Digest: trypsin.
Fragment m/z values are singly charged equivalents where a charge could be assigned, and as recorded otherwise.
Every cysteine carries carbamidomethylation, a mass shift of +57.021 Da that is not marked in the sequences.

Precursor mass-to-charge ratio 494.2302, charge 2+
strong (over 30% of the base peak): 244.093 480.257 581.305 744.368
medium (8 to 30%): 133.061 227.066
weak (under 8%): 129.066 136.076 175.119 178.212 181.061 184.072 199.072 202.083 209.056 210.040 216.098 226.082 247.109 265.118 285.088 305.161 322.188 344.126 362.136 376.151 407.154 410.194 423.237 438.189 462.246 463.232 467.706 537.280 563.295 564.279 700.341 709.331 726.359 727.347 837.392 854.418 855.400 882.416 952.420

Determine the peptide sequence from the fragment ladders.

With m/z 494.2302 and charge 2+, the precursor has a neutral mass of 986.446 Da.

Take water plus a proton (19.018) as the start and read the y series from the C-terminus:
y1 175.119: +156.101 = R
y2 322.188: +147.069 = F
y3 423.237: +101.049 = T
y4 480.257: +57.020 = G
y5 581.305: +101.048 = T
y6 744.368: +163.063 = Y
MH+ minus the last y ion: 243.09 = a gap (could be D + Q, or E + N, or G + W, in either order)

The b series is read from the N-terminus and starts from a proton (1.007):
b2 244.093: +243.086 = a gap (could be D + Q, or E + N, or G + W, in either order)
b3 407.154: +163.061 = Y

These steps get as far as {243.086}YTGTFR, leaving the gaps open.

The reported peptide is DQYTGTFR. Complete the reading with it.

243.086: DQ, 243.086 by calculation
Peptide mass: 986.446 Da (calculated).

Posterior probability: 0.99
Fragment assignments: 744.368 y6; 581.305 y5; 244.093 b2; 480.257 y4; 227.066 b2-17; 136.076 Y immonium; 855.400 y7-17; 226.082 b2-18; 726.359 y6-18; 727.347 y6-17; 175.119 y1; 854.418 y7-18; 216.098 a2; 423.237 y3; 322.188 y2; 305.161 y2-17; 563.295 y5-18; 407.154 b3; 463.232 y4-17; 247.109 internal-YT-18; 564.279 y5-17; 265.118 internal-YT; 462.246 y4-18